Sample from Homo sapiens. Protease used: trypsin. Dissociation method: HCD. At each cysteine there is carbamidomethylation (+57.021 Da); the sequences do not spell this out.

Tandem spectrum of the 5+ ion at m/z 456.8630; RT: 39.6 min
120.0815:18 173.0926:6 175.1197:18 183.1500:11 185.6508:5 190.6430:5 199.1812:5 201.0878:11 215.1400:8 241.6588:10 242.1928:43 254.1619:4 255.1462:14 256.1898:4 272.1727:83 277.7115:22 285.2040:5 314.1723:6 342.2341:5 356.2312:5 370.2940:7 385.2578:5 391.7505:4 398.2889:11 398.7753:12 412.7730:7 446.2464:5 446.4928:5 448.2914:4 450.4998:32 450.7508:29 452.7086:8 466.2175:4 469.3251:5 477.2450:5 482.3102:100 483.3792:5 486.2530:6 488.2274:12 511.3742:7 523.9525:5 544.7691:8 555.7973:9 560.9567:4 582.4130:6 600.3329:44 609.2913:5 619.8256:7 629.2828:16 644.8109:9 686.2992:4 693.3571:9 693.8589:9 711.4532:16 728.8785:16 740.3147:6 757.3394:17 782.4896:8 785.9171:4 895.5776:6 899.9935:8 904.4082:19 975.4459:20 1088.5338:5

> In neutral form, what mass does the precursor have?
(m/z − 1.00728) × 5 = 2279.279 Da.

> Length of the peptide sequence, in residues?
Number of residues: 19.

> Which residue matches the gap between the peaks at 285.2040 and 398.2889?
Difference 113.0849, in line with leucine or isoleucine (L/I) (residue mass 113.0841).

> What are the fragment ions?
175.12 y1+ +R, 272.17 y2+ +P, 385.26 y3+ +I, 482.31 y4+ +P, 241.66 y4++, 555.80 y9++, 619.83 y10++ +Q, 693.36 y11++ +F, 728.88 y12++ +A, 486.25 y12+++, 523.95 y13+++ +I, 285.20 b2+ +RK, 398.29 b3+ +L, 511.37 b4+ +I, 256.19 b4++, 582.41 b5+ +A, 711.45 b6+ +E, 356.23 b6++, 412.77 b7++ +I, 895.58 b8+ +A, 448.29 b8++, 899.99 b15++, 600.33 b15+++, 254.16 y2-H2O+, 255.15 y2-NH3+, 190.64 b3-H2O++, 370.29 a3+, 483.38 a4+, 173.09 internal AE-CO, 201.09 internal AE, 314.17 internal IAE, 466.22 internal RHGD, 120.08 Imm-F, 693.86 y11++ 13C

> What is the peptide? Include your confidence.
RKLIAEIAFQYRHGDPIPR
Confidence: almost certain
Not ruled out: none found

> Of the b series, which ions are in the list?
b2, b3, b4, b5, b6, b7, b8 and b15.

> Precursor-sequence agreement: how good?
Theoretical m/z 456.8603; mass error +5.9 ppm.